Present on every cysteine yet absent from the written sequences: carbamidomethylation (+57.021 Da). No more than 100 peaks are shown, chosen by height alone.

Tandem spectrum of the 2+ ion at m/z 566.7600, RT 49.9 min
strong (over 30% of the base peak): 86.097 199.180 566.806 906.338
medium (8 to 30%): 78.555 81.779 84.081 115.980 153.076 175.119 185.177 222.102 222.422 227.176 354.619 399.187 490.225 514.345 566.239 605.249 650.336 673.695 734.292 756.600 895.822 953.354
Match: LLGDEN[+0.9840]GEER (prob. 99%)
Modified residues: deamidation on N6
Calculated mass: 1131.5044 Da
Explained intensity: 52%
Backbone bonds with an ion: 5 of 9
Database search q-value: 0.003
Precursor neutral mass: 1131.505 Da
Identified fragments: 86.097 [L/I immonium] | 175.119 [y1] | 199.180 [a2] | 227.176 [b2] | 490.225 [y4] | 605.249 [y5] | 734.292 [y6] | 906.338 [y8]

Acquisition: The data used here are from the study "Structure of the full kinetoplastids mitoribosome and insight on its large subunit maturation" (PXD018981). Species in the dataset: Leishmania tarentolae and Trypanosoma cruzi cruzi. Enzyme: trypsin. Instrument of acquisition: Q Exactive.